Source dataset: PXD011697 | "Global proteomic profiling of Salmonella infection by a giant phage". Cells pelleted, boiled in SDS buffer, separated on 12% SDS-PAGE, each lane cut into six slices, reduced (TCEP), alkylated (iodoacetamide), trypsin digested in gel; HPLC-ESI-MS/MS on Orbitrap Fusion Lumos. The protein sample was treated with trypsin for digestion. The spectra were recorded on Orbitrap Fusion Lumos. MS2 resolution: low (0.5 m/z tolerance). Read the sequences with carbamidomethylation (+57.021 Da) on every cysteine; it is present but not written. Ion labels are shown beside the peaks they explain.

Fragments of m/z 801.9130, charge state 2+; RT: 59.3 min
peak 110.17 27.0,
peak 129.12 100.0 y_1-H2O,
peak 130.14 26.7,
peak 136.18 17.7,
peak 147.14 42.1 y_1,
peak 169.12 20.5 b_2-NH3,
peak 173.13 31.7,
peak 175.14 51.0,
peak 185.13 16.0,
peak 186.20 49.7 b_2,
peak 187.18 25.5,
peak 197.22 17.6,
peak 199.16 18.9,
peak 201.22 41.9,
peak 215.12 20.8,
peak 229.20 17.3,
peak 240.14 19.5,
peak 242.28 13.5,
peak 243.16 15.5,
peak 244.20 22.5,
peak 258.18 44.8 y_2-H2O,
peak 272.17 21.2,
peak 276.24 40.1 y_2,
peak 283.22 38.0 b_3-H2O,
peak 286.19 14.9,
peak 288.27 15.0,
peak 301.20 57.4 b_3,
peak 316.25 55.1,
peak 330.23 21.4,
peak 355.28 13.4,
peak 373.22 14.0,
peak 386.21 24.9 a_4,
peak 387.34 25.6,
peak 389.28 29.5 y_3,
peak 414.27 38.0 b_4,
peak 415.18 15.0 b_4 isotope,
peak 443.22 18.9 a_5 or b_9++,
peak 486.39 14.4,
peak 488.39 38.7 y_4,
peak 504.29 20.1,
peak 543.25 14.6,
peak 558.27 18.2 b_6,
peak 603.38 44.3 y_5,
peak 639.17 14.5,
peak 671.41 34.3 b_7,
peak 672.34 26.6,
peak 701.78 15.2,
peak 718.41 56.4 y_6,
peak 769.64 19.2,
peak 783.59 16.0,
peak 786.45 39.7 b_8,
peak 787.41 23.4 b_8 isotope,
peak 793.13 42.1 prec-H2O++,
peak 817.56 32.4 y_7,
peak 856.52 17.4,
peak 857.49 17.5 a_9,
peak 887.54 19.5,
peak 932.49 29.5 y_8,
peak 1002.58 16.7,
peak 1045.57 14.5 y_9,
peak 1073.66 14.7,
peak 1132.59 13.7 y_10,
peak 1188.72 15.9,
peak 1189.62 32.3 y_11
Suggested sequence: GKDLGSLDVN[Deamidated]DVIEK (99%)
Error: -2.1 ppm
Explained intensity: 55%
Backbone bonds with an ion: 13 of 14
Measured neutral mass: 1601.811 Da
Residues whose order the peaks leave open: G1-K2